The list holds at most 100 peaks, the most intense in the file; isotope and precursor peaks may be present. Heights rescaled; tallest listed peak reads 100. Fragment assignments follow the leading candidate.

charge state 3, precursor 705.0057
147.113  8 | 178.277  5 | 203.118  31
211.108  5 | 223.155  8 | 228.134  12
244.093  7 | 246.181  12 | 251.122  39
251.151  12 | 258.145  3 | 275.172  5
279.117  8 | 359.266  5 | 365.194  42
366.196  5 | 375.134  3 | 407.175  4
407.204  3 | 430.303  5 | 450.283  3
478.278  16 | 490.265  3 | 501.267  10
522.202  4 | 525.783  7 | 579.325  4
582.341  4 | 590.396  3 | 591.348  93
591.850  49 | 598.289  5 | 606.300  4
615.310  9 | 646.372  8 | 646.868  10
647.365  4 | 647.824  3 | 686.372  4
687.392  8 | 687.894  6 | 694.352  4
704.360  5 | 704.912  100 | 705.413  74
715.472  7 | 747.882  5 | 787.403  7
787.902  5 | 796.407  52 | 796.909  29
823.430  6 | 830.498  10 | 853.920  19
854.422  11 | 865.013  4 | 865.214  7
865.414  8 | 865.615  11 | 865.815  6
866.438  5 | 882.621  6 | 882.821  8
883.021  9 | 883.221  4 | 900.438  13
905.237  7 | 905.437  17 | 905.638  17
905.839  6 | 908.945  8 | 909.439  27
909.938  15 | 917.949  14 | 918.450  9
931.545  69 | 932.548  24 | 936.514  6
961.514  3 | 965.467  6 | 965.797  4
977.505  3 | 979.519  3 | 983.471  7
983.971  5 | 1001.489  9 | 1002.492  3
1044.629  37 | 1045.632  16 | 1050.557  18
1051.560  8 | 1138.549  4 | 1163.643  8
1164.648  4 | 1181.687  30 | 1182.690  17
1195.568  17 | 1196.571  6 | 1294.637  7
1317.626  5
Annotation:
m/z 147.113: y1+ +K
m/z 275.172: y2+ +Q
m/z 501.267: y4+ +PE
m/z 615.310: y5+ +N
m/z 900.438: y8+ +GLD
m/z 1001.489: y9+ +T
m/z 1138.549: y10+ +H
m/z 1195.568: y11+ +G
m/z 598.289: y11++
m/z 1294.637: y12+ +V
m/z 647.824: y12++
m/z 747.882: y14++ +SL
m/z 796.407: y15++ +P
m/z 853.920: y16++ +D
m/z 917.949: y17++ +Q
m/z 983.471: y18++ +M
m/z 279.117: b2+ +FM
m/z 407.175: b3+ +Q
m/z 522.202: b4+ +D
m/z 258.145: y2-NH3+
m/z 787.403: y15-H2O++
m/z 908.945: y17-H2O++
m/z 909.439: y17-NH3++
m/z 251.122: a2+
m/z 375.134: int. MQD
m/z 787.902: y15-H2O++ isotope
m/z 796.909: y15++ isotope
m/z 854.422: y16++ isotope
m/z 909.938: y17-NH3++ isotope
m/z 918.450: y17++ isotope
m/z 983.971: y18++ isotope
m/z 1002.492: y9+ isotope
m/z 1196.571: y11+ isotope
Best candidate: FMQDPSLVGHTGLDNPEQK
Certainty: 99%
Formula: C91H141N25O31S; Calculated monoisotopic mass: 2111.9946 Da; Precursor mass error: +0.3 ppm; Share of listed intensity explained: 28%; Bonds covered: 14 of 18; Source protein: NEDD4-binding protein 2 (N4BP2, Q86UW6); Protein's organism: Homo sapiens; Neutral mass: 2111.995 Da; Stretches of unproven order: S6-L7, G12-D14, P16-E17

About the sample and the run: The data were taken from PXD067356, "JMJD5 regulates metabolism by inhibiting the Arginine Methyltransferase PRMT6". The study covers Homo sapiens and Mus musculus. The sample: genotype: JMJD5 wild type. Protease for the digest: trypsin. Setup: Orbitrap Fusion Lumos, HCD.